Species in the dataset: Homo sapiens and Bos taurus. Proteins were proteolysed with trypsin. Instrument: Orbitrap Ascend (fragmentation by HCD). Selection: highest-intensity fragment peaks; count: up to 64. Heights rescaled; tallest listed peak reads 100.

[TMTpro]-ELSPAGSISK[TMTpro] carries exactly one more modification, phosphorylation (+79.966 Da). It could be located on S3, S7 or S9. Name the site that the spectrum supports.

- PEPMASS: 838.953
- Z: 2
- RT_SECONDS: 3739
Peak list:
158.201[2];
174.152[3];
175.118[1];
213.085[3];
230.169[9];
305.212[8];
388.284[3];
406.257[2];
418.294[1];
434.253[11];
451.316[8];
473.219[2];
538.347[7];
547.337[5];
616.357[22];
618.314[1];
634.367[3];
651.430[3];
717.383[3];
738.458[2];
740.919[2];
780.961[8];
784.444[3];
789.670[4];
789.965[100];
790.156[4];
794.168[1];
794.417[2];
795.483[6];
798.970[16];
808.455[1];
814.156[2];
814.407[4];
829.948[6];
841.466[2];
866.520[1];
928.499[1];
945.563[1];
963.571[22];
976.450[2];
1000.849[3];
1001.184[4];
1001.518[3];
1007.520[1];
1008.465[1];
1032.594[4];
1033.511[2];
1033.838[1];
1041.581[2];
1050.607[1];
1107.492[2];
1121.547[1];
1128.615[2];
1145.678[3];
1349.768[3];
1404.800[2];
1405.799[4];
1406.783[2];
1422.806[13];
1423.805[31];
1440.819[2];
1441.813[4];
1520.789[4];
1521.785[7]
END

With the modification at S3, the peptide reads [TMTpro]-ELS[Phospho]PAGSISK[TMTpro]. A fit to y4 at 738.458, y5 at 795.483 and y7 at 963.571 is obtained with S3 and not with S7. Putting the modification on S3 matches y2 at 538.347, y5 at 795.483 and y7 at 963.571; putting it on S9 does not.

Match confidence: 99%
Fragment matches: {"whole tag": 305.212, "a1": 406.257, "b1": 434.253, "y1": 451.316, "y2": 538.347, "b2": 547.337, "b3-H3PO4": 616.357, "y3": 651.430, "y4": 738.458, "b5-H3PO4": 784.444, "precursor-H3PO4(2+)": 789.965, "y5": 795.483, "precursor-H2O(2+)": 829.948, "b6-H3PO4": 841.466, "y6": 866.520, "b7-H3PO4": 928.499, "y7-H2O": 945.563, "y7": 963.571, "b7-H2O": 1008.465, "y8-H3PO4": 1032.594, "b8-H3PO4": 1041.581, "b8-H2O": 1121.547, "b9-H3PO4": 1128.615, "y9-H3PO4": 1145.678}